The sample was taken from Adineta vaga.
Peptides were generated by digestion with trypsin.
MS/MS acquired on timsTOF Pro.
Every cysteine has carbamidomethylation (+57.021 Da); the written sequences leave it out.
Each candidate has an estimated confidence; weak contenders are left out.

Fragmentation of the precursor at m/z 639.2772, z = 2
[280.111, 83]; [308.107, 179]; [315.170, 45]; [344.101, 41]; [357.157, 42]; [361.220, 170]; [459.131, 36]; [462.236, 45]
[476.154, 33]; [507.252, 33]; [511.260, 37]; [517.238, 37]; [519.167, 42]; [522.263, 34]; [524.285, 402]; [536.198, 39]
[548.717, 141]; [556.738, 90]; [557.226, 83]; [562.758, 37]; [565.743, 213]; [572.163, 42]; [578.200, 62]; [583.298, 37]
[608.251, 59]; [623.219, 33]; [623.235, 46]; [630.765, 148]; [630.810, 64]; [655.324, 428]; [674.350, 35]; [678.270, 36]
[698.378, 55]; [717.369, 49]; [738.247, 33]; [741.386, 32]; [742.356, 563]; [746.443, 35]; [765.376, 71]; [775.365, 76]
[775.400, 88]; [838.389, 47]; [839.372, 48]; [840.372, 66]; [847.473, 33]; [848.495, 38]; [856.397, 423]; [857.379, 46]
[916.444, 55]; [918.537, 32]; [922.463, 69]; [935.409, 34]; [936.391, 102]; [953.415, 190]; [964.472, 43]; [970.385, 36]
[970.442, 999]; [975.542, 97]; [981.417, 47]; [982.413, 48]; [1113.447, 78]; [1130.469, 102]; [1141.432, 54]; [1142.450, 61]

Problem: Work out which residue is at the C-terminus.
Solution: R (arginine).

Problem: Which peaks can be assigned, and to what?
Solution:
| m/z | ion |
|---|---|
| 280.111 | a2 |
| 308.107 | b2 |
| 361.220 | y3 |
| 476.154 | internal-CNNS |
| 507.252 | y4-NH3 |
| 519.167 | b4-NH3 |
| 524.285 | y4 |
| 536.198 | b4 |
| 556.738 | y9-H2O++ |
| 557.226 | y9-NH3++ |
| 565.743 | y9++ |
| 623.219 | b5 |
| 630.765 | precursor-NH3++ |
| 655.324 | y5 |
| 742.356 | y6 |
| 838.389 | y7-H2O |
| 839.372 | y7-NH3 |
| 856.397 | y7 |
| 953.415 | y8-NH3 |
| 970.442 | y8 |
| 1113.447 | y9-NH3 |
| 1130.469 | y9 |

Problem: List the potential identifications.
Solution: FCNNSMYSVR [confident]

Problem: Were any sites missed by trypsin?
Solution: None were missed.

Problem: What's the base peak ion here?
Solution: The signal at m/z 970.442 is annotated y8: the last 8 residues (NNSMYSVR), charge 1+.

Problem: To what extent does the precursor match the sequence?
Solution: By calculation the m/z is 639.2737, which means an error of +5.5 ppm.

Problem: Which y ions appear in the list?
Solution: y3, y4, y5, y6, y7, y8 and y9.